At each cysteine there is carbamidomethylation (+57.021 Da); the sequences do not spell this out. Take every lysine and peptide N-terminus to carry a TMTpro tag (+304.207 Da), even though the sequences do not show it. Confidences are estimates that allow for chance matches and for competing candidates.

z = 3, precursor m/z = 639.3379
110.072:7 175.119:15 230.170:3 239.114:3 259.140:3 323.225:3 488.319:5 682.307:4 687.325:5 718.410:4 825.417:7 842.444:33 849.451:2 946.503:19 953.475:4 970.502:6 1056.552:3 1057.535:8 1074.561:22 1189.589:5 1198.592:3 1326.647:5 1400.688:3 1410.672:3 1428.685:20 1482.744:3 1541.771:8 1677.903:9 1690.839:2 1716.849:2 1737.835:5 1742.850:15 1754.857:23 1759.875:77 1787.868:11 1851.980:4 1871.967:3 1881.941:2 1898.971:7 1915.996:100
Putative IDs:
  ERHDQPMTEIVTR (confidence 99%)
Molecular formula: C74[13C]7H135N23[15N]2O26S
Error: +0.6 ppm
Share of listed intensity explained: 62%
Cleavages seen: 10 of 12
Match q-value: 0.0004
Protein match: E1 ubiquitin-activating enzyme (UBA1, A0A9F5IFX0)
Position in protein: 1010-1022
Protein's organism: Python bivittatus
Order not fixed by the main ion series: T8-E9, V11-T12
Peak annotations:
- 1915.996: p
- 842.444: b4
- 1074.561: y9
- 1428.685: b9
- 946.503: y8
- 175.119: y1
- 1541.771: b10
- 1057.535: y9-17
- 110.072: imm. H
- 825.417: b4-17
- 970.502: b5
- 1189.589: y10
- 1326.647: y11
- 488.319: y4
- 953.475: b5-17
- 718.410: y6
- 259.140: y2-17
- 1056.552: y9-18
- 1400.688: a9
- 1482.744: y12
- 1410.672: b9-18
- 1198.592: b7
- 849.451: y7

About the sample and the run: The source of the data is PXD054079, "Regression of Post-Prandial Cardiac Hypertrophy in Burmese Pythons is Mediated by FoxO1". Biological source: Python bivittatus. Sample details: material: heart ventricle tissue; mixed: pooled feeding timepoints (TMT multiplex). The proteins underwent trypsin digestion. Which instrument? Q Exactive HF-X. Fragment peaks have been charge-reduced to 1+ wherever their charge could be determined.